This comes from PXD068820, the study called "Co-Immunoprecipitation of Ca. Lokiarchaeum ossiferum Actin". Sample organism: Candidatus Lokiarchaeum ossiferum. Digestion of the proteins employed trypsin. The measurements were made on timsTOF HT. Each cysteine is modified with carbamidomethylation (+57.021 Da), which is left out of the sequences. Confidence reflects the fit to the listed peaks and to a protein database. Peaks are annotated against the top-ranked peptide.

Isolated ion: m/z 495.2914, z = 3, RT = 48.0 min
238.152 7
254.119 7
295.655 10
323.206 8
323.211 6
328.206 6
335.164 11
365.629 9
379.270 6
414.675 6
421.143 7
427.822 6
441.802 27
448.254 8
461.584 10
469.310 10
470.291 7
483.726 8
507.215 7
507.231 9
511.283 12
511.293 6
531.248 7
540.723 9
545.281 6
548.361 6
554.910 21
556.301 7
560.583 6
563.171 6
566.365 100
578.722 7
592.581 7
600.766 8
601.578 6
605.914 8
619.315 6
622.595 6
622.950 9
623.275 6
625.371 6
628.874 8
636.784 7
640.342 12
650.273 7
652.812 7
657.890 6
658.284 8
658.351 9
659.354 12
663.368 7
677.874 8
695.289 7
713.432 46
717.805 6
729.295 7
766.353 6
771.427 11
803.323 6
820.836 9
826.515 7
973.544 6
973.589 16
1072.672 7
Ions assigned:
| m/z | ion |
|---|---|
| 469.310 | y(4)+ |
| 566.365 | y(5)+ |
| 713.432 | y(6)+ |
| 826.515 | y(7)+ |
| 973.589 | y(8)+ |
| 1072.672 | y(9)+ |
| 628.874 | y(11)++ |
| 511.283 | b(6)+ |
| 658.351 | b(7)+ |
| 771.427 | b(8)+ |
| 640.342 | b(7)-H2O+ |
| 323.206 | internal PPK |
Best candidate: LGGPSVFIFPPKPK
P(correct): 99%
Alternatives: none
PTMs: none
Theoretical neutral mass: 1482.8599 Da
Mass error: -5.0 ppm
Matched intensity: 38%
Bond coverage: 7 of 13
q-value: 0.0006
Cleavage: one end was not made by the enzyme
Order not shown by the fragments: L1-G3, P4-S5, P11-K14